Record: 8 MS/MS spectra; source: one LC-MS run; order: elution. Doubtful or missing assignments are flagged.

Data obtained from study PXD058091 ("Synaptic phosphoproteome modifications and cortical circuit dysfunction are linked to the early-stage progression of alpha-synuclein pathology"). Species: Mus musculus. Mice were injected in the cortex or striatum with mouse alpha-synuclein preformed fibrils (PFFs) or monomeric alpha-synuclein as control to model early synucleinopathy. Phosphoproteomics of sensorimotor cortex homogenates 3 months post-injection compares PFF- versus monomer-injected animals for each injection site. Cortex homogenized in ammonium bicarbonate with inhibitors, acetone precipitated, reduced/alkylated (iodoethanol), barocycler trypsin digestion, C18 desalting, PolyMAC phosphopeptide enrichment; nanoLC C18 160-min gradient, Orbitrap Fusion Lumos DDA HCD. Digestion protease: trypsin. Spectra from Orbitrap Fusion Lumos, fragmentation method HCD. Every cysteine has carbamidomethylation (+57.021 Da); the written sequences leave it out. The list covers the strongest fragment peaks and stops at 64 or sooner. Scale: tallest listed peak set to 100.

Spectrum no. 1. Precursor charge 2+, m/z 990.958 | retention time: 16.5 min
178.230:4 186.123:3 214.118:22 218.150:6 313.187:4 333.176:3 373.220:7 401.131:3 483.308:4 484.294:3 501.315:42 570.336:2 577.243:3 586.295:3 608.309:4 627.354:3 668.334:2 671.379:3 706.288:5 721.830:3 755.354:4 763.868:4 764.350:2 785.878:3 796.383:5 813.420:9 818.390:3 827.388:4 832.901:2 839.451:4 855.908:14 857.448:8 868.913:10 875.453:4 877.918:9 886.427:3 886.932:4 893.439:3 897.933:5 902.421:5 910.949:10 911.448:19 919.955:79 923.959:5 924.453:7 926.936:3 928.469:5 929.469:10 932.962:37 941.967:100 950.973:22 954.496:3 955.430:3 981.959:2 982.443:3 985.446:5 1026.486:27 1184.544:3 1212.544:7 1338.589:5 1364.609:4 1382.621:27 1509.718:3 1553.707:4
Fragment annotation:
501.315,y4
955.430,y8
721.830,y12(2+)
214.118,b2 +VN
313.187,b3 +V
668.334,b6 +PEE
755.354,b7 +S
911.448,b8 +R
1026.486,b9 +N[Deamidated]
1212.544,b11 +GE
483.308,y4-18
484.294,y4-17
570.336,y5-18
671.379,y6-98
857.448,y8-98
608.309,y11-98(2+)
785.878,y14-98(2+)
893.439,b8-18
1382.621,b13-98
818.390,b15-98(2+)
868.913,b16-98(2+)
186.123,a2
941.967,prec-98(2+)
981.959,prec-18(2+)
982.443,prec-17(2+)
Putative peptide: VNVPEESRN[Deamidated]GET[Phospho]SPRTK, probability 80%

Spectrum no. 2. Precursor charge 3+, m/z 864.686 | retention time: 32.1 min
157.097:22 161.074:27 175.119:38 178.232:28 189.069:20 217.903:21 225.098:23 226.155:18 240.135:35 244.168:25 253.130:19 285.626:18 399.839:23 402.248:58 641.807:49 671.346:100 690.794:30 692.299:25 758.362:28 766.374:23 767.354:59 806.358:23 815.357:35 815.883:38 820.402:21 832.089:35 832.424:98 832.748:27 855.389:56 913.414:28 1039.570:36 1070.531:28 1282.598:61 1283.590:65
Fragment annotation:
175.119,y1 +R
402.248,y3 +VQ
671.346,y6 +PGD
690.794,y12(2+)
189.069,b2 +GM
855.389,y8-98
1282.598,y12-98
641.807,y12-98(2+)
161.074,a2
1283.590,y12-98 M+1
Putative peptide: GMTNQSDTDNFPDSKDS[Phospho]PGDVQR selected as M+1, probability 90%

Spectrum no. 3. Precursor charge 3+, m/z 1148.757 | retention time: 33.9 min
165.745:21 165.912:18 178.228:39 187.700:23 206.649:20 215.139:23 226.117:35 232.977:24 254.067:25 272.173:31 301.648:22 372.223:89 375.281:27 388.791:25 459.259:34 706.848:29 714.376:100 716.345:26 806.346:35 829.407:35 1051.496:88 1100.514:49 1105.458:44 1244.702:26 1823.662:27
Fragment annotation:
372.223,y3 +PQK
459.259,y4 +S
714.376,y7 +PSA
829.407,y8 +D
1823.662,b17
215.139,a2
Putative peptide: ELVGDTGSQEGDNEQPS[Phospho]GS[Phospho]ET[Phospho]EEDPSASPQK, probability 10% or ELVGDTGS[Phospho]QEGDNEQPS[Phospho]GSET[Phospho]EEDPSASPQK, probability 10% or ELVGDTGS[Phospho]QEGDNEQPSGS[Phospho]ET[Phospho]EEDPSASPQK, probability 10% or ELVGDT[Phospho]GSQEGDNEQPS[Phospho]GSET[Phospho]EEDPSASPQK, probability 5%
Localization is not certain.

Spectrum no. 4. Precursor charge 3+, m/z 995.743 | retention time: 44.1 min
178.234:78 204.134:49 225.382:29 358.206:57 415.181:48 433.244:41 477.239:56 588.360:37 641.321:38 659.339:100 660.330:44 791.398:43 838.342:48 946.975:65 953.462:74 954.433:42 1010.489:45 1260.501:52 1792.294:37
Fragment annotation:
204.134,y2 +GK
433.244,y4 +TQ
659.339,y6 +PE
415.181,b4
641.321,y6-18
953.462,y10-98
477.239,y10-98(2+)
1010.489,y11-98
Putative peptide: LGEDPYYTENGGGQGYSSGPGAS[Phospho]PETQGK selected as M+2, probability 60%

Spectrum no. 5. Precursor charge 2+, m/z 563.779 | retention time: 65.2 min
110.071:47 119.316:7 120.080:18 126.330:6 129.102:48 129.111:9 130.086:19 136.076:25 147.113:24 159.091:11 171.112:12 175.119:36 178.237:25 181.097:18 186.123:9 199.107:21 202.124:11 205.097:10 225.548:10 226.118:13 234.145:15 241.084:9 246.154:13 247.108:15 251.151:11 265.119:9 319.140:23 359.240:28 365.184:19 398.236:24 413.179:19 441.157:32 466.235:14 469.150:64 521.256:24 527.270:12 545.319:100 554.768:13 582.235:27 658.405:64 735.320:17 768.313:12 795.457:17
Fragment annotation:
175.119,y1 +R
246.154,y2 +A
359.240,y3 +I
545.319,y4 +W
658.405,y5 +L
795.457,y6 +H
398.236,y6(2+)
469.150,b4
582.235,b5 +L
768.313,b6 +W
441.157,a4
554.768,prec-18(2+)
251.151,int. HL
110.071,H immonium
159.091,W immonium
Putative peptide: [Formyl]-MGDHLWIAR, probability 85%

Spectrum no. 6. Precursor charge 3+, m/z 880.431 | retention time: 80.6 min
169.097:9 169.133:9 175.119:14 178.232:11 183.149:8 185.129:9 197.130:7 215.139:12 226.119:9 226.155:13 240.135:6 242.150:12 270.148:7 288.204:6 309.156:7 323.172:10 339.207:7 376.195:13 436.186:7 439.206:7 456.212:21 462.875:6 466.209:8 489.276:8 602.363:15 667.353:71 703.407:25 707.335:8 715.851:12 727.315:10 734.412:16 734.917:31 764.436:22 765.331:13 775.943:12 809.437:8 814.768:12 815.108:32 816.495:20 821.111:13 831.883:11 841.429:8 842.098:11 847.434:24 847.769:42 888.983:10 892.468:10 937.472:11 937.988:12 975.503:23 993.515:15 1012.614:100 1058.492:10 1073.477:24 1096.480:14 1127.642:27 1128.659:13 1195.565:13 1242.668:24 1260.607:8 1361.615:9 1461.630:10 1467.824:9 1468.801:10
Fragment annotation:
175.119,y1 +R
376.195,y3 +SN
489.276,y4 +L
602.363,y5 +L
703.407,y6 +T
816.495,y7 +L
1012.614,y9 +PV
1127.642,y10 +D
1242.668,y11 +D
1467.824,y13 +PK
734.412,y13(2+)
937.472,y16(2+) +PQT[Phospho]
169.097,b2 +AP
270.148,b3 +T
765.331,b7
667.353,b7-98
892.468,b9-98
1073.477,b10-98
707.335,b13-98(2+)
242.150,a3
847.434,prec-98(3+)
169.133,int. PV-28
197.130,int. PV
215.139,int. LT
226.119,int. PQ
226.155,int. PK
456.212,int. PKDD
734.917,y13(2+) M+1
847.769,prec-98(3+) M+1
Putative peptide: APTTRGT[Phospho]PQT[Phospho]PKDDPVLTLLSNR selected as M+1, probability 70% or APTT[Phospho]RGTPQT[Phospho]PKDDPVLTLLSNR selected as M+1, probability 15% or APT[Phospho]TRGTPQT[Phospho]PKDDPVLTLLSNR selected as M+1, probability 10%
Localization is not certain.

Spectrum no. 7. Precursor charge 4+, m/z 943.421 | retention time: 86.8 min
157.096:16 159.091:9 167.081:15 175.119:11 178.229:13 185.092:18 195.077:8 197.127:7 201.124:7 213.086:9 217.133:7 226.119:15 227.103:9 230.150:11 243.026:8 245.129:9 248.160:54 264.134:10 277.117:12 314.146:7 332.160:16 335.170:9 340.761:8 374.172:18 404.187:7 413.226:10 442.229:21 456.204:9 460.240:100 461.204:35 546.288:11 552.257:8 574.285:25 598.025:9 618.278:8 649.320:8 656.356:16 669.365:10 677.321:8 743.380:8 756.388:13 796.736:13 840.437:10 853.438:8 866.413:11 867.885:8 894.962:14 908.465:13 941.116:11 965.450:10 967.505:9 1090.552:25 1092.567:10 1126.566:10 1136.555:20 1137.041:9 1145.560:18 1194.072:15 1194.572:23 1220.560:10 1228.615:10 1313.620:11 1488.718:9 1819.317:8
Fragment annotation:
248.160,y2 +TK
460.240,y4 +PD
656.356,y6 +PV
965.450,y18(2+)
185.092,b2 +SP
332.160,b3 +F
461.204,b4 +E
574.285,b5 +I
230.150,y2-18
442.229,y4-18
1136.555,y11-98
1145.560,y22-98(2+)
1194.072,y23-98(2+)
167.081,b2-18
314.146,b3-18
669.365,b6-18
756.388,b7-98
853.438,b8-98
157.096,a2
546.288,a5
197.127,int. VP
213.086,int. PD
217.133,int. PF-28
226.119,int. APG
227.103,int. PE
245.129,int. PF
277.117,int. FE
374.172,int. PFE
1194.572,y23-98(2+) M+1
Putative peptide: SPFEIIS[Phospho]PPAS[Phospho]PPEMTGQRVPSAPGQES[Phospho]PVPDTK, probability 80% or SPFEIIS[Phospho]PPAS[Phospho]PPEMTGQRVPS[Phospho]APGQESPVPDTK, probability 10%
Localization is not certain.

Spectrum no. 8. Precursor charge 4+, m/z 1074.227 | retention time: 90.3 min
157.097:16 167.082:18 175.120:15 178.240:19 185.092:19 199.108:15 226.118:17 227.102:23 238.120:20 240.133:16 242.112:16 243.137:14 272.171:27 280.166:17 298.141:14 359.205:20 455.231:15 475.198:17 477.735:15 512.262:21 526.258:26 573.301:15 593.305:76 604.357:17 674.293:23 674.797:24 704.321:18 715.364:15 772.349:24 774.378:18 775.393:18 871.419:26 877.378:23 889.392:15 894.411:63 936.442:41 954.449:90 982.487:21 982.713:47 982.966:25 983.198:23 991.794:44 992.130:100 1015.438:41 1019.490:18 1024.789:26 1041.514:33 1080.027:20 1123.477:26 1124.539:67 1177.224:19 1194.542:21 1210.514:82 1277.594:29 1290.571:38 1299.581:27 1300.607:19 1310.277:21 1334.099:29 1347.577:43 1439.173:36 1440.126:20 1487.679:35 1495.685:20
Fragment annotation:
175.120,y1 +R
272.171,y2 +P
359.205,y3 +S
593.305,y5 +YA
894.411,y7 +WD
1123.477,y9 +ND
1210.514,y10 +S
1347.577,y11 +H
674.293,y11(2+)
1487.679,y24(2+)
1041.514,b11
877.378,y7-17
1290.571,y21-17(2+)
512.262,b11-18(2+)
1124.539,b12-98
475.198,int. VT[Phospho]PP
674.797,y11(2+) M+1
Putative peptide: GLPSAGSKEDVT[Phospho]PPLS[Phospho]PDDLKYIEEFHSNDWDYASPR selected as M+1, probability 35% or GLPS[Phospho]AGSKEDVTPPLS[Phospho]PDDLKYIEEFHSNDWDYASPR selected as M+1, probability 10% or GLPSAGS[Phospho]KEDVTPPLS[Phospho]PDDLKYIEEFHSNDWDYASPR selected as M+1, probability 10% or GLPS[Phospho]AGSKEDVT[Phospho]PPLSPDDLKYIEEFHSNDWDYASPR selected as M+1, probability 10%
Localization is not certain.